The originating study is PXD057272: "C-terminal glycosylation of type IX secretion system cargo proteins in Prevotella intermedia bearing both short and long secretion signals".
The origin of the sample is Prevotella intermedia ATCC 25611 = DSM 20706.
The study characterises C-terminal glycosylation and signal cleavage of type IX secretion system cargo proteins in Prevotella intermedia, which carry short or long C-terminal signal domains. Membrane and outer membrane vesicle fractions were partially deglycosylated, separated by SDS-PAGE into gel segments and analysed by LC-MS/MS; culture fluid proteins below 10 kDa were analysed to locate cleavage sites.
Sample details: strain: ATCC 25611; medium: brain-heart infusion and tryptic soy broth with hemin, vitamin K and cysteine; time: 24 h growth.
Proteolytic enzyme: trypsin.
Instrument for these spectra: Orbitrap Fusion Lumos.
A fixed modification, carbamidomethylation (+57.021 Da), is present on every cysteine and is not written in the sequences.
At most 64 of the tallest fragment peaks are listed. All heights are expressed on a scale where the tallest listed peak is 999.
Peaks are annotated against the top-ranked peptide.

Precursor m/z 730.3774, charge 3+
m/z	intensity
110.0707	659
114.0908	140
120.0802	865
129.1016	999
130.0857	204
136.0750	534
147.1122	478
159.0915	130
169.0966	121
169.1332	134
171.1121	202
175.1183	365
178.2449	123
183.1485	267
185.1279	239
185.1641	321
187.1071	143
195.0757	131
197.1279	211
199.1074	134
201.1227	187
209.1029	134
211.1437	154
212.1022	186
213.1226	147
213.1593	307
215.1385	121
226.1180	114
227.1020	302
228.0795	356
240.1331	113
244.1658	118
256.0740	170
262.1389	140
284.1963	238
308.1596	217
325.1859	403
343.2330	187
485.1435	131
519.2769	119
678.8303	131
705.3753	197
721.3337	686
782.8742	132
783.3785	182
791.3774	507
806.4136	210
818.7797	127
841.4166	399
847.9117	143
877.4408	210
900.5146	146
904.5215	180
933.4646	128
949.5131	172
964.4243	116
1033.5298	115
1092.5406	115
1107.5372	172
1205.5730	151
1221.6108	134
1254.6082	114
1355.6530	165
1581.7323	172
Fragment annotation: 120.0802 imm. F, 129.1016 y1-H2O, 130.0857 y1-NH3, 147.1122 y1, 159.0915 imm. W, 195.0757 b2-NH3, 212.1022 b2, 284.1963 internal-IVA, 308.1596 b3-NH3, 325.1859 b3, 791.3774 y13(2+), 806.4136 y6, 847.9117 y14(2+), 1107.5372 y9, 1254.6082 y10, 1355.6530 y11
Likeliest peptide: NPIVALPETFSDVSDRW[Oxidation]VK, probability 65% or something unlisted, probability 35%
Observed mass: 2188.110 Da